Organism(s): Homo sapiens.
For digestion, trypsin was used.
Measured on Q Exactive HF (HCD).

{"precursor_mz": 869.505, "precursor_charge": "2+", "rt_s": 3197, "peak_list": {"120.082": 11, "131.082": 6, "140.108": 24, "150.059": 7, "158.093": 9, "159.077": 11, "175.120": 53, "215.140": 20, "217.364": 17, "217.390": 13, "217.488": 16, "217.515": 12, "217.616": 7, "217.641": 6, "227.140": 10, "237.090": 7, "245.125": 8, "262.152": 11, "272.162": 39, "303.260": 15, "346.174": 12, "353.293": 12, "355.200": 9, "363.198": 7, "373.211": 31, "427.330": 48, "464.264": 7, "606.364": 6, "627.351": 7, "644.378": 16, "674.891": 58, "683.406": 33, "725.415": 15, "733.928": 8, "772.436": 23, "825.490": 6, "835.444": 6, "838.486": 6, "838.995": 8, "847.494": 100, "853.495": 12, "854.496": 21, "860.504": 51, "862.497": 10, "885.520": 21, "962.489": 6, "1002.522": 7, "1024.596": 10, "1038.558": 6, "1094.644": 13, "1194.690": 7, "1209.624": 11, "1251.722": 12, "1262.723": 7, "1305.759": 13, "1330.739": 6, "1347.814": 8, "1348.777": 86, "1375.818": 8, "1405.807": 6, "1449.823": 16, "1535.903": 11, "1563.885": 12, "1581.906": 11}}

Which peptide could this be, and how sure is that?
SAITPGGLRLGAPALTSR (confidence 99%)

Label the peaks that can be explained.
  175.120 y1
  262.152 y2
  363.198 y3
  644.378 y6
  772.436 y8
  885.520 y9
  606.364 y12++
  683.406 y14++
  733.928 y15++
  159.077 b2
  272.162 b3
  373.211 b4
  853.495 b9
  1094.644 b12
  1262.723 b14
  1375.818 b15
  1563.885 b17
  158.093 y1-NH3
  245.125 y2-NH3
  346.174 y3-NH3
  627.351 y6-NH3
  1024.596 y10-NH3
  1194.690 y12-NH3
  1251.722 y13-NH3
  1348.777 y14-NH3
  674.891 y14-NH3++
  1449.823 y15-NH3
  725.415 y15-NH3++
  355.200 b4-H2O
  131.082 a2
  1347.814 a15
  1535.903 a17
  860.504 prec-H2O++
  215.140 internal IT